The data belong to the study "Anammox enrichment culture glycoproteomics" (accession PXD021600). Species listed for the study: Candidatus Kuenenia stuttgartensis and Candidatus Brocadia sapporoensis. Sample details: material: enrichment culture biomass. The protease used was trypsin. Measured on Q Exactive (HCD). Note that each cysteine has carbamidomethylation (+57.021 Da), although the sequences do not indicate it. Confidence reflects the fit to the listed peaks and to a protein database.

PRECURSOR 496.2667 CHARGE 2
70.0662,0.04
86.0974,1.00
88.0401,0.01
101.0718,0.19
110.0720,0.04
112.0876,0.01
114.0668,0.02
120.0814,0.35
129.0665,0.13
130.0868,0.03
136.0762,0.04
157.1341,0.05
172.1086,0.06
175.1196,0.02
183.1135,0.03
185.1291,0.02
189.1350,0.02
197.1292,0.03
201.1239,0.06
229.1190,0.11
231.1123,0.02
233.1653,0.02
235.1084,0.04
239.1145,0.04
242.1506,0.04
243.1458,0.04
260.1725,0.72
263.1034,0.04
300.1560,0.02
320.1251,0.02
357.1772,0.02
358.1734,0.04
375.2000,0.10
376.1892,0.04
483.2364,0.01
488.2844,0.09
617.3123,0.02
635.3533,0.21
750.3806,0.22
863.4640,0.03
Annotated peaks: 189.1350 -> y1+ +R[+14.0157], 260.1725 -> y2+ +A, 375.2000 -> y3+ +D, 488.2844 -> y4+ +L, 635.3533 -> y5+ +F, 750.3806 -> y6+ +D, 863.4640 -> y7+ +L, 129.0665 -> b2+ +GA, 242.1506 -> b3+ +L, 357.1772 -> b4+ +D, 172.1086 -> y1-NH3+, 243.1458 -> y2-NH3+, 358.1734 -> y3-NH3+, 101.0718 -> a2+, 157.1341 -> internal AL-CO, 185.1291 -> internal AL, 201.1239 -> internal LD-CO, 229.1190 -> internal LD, 235.1084 -> internal DF-CO, 263.1034 -> internal DF, 300.1560 -> internal ALD, 376.1892 -> internal LDF, 86.0974 -> imm L/I, 88.0401 -> imm D, 120.0814 -> imm F
Best hit: GALDFLDAR[+14.0157] (90%)
Modifications: methylation on R9
Mass error: +5.4 ppm
Explained intensity: 90%
Protein: Putative PQQ biosynthesis protein C (pqqC, Q1PYI1)
Location: 215-223
Measured neutral mass: 990.519 Da